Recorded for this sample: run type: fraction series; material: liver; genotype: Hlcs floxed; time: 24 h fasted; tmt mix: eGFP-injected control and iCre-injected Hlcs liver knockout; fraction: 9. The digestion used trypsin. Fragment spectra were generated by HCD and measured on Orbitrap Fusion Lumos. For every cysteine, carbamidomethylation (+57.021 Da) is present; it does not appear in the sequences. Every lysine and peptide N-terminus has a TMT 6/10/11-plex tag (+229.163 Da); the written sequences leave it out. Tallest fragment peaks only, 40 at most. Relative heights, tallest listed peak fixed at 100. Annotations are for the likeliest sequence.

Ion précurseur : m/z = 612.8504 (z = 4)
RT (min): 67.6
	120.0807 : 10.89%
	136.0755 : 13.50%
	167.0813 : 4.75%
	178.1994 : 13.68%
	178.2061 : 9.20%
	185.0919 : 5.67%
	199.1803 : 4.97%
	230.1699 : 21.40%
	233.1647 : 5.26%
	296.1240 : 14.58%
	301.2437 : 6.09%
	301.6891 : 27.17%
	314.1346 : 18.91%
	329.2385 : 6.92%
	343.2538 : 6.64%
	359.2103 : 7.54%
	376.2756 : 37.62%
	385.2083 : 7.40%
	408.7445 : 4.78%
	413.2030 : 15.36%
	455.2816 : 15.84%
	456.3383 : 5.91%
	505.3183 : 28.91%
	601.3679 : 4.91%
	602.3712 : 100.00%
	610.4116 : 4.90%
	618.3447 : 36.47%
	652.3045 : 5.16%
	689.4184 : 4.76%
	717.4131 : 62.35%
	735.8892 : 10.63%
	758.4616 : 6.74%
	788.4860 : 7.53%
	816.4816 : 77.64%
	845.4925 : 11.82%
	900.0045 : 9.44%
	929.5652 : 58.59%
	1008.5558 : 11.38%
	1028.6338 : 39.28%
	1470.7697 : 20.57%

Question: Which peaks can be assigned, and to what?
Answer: 136.0755 imm. Y | 167.0813 internal PS-H2O | 185.0919 internal PS | 230.1699 tag ion | 296.1240 internal PSE-H2O | 301.6891 y_3++ | 314.1346 internal PSE | 376.2756 y_1 | 413.2030 internal VPSE | 455.2816 b_2 | 505.3183 y_2 | 602.3712 y_3 | 618.3447 b_3 | 689.4184 a_4 | 717.4131 b_4 | 758.4616 y_5 | 788.4860 a_5 | 816.4816 b_5 | 845.4925 y_6 | 929.5652 b_6 | 1008.5558 y_7 | 1028.6338 b_7

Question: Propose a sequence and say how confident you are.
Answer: PQYVVLVPSEVYSGVPEK
Confidence: 99%

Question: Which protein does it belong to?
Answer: Pregnancy zone protein (Pzp, Q61838), residues 29 to 46; it is shared, with other genes numbering 1.